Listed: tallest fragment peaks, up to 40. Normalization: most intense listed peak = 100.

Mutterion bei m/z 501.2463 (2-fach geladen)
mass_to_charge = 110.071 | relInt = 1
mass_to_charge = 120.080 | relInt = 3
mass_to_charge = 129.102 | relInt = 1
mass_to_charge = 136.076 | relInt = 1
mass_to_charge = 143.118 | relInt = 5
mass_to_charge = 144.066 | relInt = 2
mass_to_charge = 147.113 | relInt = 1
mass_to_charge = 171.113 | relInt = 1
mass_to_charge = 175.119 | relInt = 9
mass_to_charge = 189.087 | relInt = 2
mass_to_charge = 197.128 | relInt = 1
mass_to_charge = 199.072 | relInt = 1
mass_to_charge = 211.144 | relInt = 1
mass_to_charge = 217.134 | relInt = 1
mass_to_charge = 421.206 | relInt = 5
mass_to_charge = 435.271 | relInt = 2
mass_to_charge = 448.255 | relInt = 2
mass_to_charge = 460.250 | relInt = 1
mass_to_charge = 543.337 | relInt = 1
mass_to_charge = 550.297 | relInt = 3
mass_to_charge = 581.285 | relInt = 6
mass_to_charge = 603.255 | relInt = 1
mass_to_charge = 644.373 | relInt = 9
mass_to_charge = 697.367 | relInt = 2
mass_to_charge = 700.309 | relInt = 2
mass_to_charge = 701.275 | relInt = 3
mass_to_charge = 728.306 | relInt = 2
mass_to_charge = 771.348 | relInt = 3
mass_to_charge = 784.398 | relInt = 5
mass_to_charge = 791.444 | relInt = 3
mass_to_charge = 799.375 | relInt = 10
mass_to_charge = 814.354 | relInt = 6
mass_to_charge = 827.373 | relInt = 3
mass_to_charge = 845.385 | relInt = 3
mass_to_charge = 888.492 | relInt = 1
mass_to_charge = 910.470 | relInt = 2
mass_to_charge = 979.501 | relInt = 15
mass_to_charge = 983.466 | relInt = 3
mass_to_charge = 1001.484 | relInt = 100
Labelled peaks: 175.12 (y1 +R), 581.29 (y4 +C(cam)FV), 171.11 (b2 +GI), 421.21 (b4 +ID(na)), 728.31 (b6 +C(cam)F), 827.37 (b7 +V), 701.28 (y5-NH3), 814.35 (y6-NH3), 143.12 (a2), 700.31 (a6), 799.38 (a7), 1001.48 (parent), 120.08 (F immonium)
Peptide call: GIIDC(cam)FVR with a sodium ion in place of a proton (+21.982 Da); the site is not settled (confidence 90%)
Neutral mass: 1000.478 Da

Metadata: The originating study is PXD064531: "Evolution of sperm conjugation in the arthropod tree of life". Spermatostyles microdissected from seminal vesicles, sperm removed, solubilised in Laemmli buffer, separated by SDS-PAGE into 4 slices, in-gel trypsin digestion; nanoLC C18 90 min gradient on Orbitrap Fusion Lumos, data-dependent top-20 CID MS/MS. The sample: organism: Cuerna striata; material: spermatostyles (pooled from several males); extract: SDS-PAGE gel slice, in-gel tryptic digest; fraction: gel slice 2. Peptides were produced with trypsin as the protease. Acquired on Orbitrap Fusion Lumos.